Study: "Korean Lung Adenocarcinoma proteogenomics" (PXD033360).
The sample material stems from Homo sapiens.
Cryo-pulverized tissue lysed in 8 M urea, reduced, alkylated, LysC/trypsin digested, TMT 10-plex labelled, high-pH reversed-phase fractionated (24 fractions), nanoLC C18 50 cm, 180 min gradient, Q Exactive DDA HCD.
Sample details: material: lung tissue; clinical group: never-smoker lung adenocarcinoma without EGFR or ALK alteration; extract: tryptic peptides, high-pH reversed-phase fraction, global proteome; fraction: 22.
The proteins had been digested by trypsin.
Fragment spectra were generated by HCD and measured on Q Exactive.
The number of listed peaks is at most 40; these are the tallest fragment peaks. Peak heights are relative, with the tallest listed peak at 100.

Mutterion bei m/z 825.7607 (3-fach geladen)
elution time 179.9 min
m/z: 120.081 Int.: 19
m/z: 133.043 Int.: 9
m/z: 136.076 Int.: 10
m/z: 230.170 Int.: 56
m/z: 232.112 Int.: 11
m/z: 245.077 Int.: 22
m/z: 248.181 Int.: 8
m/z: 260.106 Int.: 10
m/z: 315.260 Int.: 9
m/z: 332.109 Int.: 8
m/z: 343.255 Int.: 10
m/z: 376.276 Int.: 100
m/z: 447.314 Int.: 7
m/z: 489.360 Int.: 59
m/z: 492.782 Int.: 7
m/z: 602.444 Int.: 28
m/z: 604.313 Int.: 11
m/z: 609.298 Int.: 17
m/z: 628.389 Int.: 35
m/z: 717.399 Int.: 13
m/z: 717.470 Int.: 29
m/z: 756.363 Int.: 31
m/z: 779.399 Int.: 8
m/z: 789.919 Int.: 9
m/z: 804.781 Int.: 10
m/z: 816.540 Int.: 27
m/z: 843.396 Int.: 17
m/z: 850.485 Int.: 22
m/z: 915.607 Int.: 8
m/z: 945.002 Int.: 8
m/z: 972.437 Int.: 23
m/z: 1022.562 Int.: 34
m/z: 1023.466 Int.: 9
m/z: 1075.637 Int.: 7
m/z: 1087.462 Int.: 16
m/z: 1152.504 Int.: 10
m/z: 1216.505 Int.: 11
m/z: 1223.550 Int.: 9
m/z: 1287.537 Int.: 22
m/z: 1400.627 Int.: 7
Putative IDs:
#1 [TMT6plex]-TM[Oxidation]MFSEDEALC[Carbamidomethyl]VVDLLK[TMT6plex]	55%
#2 [TMT6plex]-TMM[Oxidation]FSEDEALC[Carbamidomethyl]VVDLLK[TMT6plex]	45%
The site of the modification is ambiguous.
From protein: Kinectin (KTN1, Q86UP2)
Protein positions: 293-309
Protein's organism: Homo sapiens
Assignments for the leading candidate: 120.081 -> immonium F, 133.043 -> immonium C(cam), 230.170 -> cleaved tag, 232.112 -> internal C[Carbamidomethyl]V-CO, 245.077 -> internal ED, 260.106 -> internal C[Carbamidomethyl]V, 332.109 -> internal SED, 376.276 -> y1, 489.360 -> y2, 602.444 -> y3, 609.298 -> b3, 717.470 -> y4, 756.363 -> b4, 779.399 -> b5-CH4SO, 816.540 -> y5, 843.396 -> b5, 915.607 -> y6, 972.437 -> b6, 1023.466 -> b7-CH4SO, 1075.637 -> y7, 1087.462 -> b7, 1152.504 -> b8-CH4SO, 1216.505 -> b8, 1223.550 -> b9-CH4SO, 1287.537 -> b9, 1400.627 -> b10